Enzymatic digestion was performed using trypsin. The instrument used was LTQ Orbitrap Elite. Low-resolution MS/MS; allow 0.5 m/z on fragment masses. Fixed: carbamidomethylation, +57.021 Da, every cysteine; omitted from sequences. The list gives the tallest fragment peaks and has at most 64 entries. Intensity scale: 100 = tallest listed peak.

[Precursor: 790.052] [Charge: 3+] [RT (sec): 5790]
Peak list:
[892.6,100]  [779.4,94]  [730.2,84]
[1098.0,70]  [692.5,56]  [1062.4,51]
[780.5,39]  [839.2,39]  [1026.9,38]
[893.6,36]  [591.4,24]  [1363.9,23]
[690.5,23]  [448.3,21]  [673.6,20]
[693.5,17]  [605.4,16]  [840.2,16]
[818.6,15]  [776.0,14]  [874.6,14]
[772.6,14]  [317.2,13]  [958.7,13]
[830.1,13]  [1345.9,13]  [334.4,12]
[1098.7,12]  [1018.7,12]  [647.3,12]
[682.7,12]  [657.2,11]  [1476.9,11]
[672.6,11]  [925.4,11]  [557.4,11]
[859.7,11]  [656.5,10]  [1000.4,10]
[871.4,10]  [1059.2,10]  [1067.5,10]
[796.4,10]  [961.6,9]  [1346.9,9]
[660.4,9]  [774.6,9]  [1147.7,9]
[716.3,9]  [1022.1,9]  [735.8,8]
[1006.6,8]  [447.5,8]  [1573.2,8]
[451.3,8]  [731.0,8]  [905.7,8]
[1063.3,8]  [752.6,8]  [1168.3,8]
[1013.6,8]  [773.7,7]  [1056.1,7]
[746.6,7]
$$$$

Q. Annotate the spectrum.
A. 317.2 (y(3) +AAR), 448.3 (y(4) +M), 692.5 (y(6) +DE), 779.4 (y(7) +S), 892.6 (y(8) +I), 776.0 (y(14)++), 925.4 (y(17)++ +AVQ), 1067.5 (y(20)++ +VAD), 334.4 (b(3) +SFV), 591.4 (b(6) +ADA), 690.5 (b(7) +V), 818.6 (b(8) +Q), 905.7 (b(9) +S), 1147.7 (b(11) +EI), 1363.9 (b(13) +DT), 682.7 (b(13)++), 1476.9 (b(14) +L), 839.2 (b(16)++ +IS), 1026.9 (b(19)++ +DEM), 1062.4 (b(20)++ +A), 874.6 (y(8)-H2O), 673.6 (b(13)-H2O++), 730.2 (b(14)-H2O++), 830.1 (b(16)-H2O++), 1006.6 (a(10)), 693.5 (y(6) isotope), 780.5 (y(7) isotope), 893.6 (y(8) isotope)

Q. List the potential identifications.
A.
1) SFVADAVQSEIDTLISDEMAAR | near certain

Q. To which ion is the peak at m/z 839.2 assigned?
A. Ion b(16)++ is the peak at m/z 839.2: the first 16 residues (SFVADAVQSEIDTLIS), charge 2+.

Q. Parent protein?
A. Flagellar attachment zone protein 1 conserved domain-containing protein (TB927.1.4310, Q4GYE7), residues 1295 to 1316.

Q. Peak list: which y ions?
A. y3, y4, y6, y7, y8, y14, y17 and y20.